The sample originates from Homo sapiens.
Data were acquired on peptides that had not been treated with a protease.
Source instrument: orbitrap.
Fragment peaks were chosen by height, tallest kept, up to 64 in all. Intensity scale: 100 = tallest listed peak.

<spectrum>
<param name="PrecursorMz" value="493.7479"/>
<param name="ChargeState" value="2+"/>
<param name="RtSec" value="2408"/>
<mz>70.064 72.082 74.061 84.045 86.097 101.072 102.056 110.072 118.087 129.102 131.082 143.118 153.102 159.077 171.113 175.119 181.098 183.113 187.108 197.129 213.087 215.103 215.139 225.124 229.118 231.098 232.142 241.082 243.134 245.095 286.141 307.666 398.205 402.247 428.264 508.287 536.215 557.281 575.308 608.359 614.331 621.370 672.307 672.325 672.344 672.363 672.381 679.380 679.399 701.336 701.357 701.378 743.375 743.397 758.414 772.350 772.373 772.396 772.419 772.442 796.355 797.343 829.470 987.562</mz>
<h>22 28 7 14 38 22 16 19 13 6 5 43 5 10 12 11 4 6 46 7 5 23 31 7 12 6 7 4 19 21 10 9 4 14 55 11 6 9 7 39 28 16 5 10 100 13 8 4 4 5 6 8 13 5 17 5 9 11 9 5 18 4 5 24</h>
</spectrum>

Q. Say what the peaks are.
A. 70.064: immonium P, 72.082: immonium V, 86.097: immonium L/I, 175.119: y(1), 187.108: a(2), 215.103: b(2), 232.142: y(2), 286.141: b(3), 307.666: y(6) 2+, 402.247: y(4), 614.331: y(6), 701.357: y(7), 772.396: y(8)

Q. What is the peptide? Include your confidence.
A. DVASPDGLGR
ID confidence: 0.99

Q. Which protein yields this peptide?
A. Zinc finger and BTB domain-containing protein 7A (ZBTB7A, O95365), residues 546 to 555.

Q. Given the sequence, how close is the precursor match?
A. The deviation from the calculated m/z of 493.7487 is -1.6 ppm.